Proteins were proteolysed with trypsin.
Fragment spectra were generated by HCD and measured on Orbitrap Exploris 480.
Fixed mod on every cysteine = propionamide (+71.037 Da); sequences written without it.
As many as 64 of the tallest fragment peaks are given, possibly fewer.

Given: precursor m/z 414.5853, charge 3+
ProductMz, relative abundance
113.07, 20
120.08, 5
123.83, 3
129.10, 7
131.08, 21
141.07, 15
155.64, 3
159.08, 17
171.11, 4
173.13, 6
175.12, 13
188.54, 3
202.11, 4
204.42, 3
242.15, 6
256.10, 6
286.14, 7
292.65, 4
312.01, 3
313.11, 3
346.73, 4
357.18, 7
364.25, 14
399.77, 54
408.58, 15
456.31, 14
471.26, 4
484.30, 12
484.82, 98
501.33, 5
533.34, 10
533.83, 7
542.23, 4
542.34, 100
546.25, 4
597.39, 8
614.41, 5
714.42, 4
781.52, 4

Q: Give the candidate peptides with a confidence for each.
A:
1. GTDGLALIGIRR 99%

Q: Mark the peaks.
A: 175.12: y1, 501.33: y4, 614.41: y5, 364.25: y6 2+, 399.77: y7 2+, 456.31: y8 2+, 484.82: y9 2+, 542.34: y10 2+, 159.08: b2, 484.30: y4-NH3, 597.39: y5-NH3, 533.34: y10-H2O 2+, 533.83: y10-NH3 2+, 141.07: b2-H2O, 256.10: b3-H2O, 313.11: b4-H2O, 131.08: a2, 408.58: precursor-H2O 3+, 171.11: internal GL, 242.15: internal GLA, 286.14: internal DGL, 357.18: internal DGLA

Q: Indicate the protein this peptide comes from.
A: Bifunctional protein PyrR (pyrR, A0A1M6BTN6, Desulfofundulus thermosubterraneus), residues 30 to 41.

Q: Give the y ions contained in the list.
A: y1, y4, y5, y6, y7, y8, y9 and y10.

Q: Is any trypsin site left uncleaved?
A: It contains 1, located after R11.

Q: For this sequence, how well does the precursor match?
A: Computed m/z 414.5823, giving +7.2 ppm error.